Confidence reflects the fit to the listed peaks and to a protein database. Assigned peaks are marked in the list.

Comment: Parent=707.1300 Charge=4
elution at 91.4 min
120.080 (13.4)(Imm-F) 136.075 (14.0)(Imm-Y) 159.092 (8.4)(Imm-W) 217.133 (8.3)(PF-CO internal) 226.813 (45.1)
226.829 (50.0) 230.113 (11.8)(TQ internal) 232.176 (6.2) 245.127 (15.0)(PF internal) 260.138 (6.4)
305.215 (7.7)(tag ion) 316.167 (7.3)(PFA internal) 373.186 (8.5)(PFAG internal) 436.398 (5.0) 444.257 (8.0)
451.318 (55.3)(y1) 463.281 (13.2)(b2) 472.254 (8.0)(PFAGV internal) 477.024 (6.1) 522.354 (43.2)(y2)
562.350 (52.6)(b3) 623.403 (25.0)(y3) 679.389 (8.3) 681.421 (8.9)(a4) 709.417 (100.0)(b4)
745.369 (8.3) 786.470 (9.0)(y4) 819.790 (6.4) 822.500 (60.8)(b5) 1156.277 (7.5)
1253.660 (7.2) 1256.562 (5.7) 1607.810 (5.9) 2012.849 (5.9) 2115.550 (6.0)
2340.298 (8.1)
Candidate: (tmtpro)-SAVFIPFAGVTQTWDDYTAK(tmtpro) (0.60); else (tmtpro)-SAVFLPFAGVTQTWDDYTAK(tmtpro) (0.30)
Measured neutral mass: 2824.491 Da

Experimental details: Digestion was done with trypsin. Analysis was carried out on Orbitrap Fusion Lumos.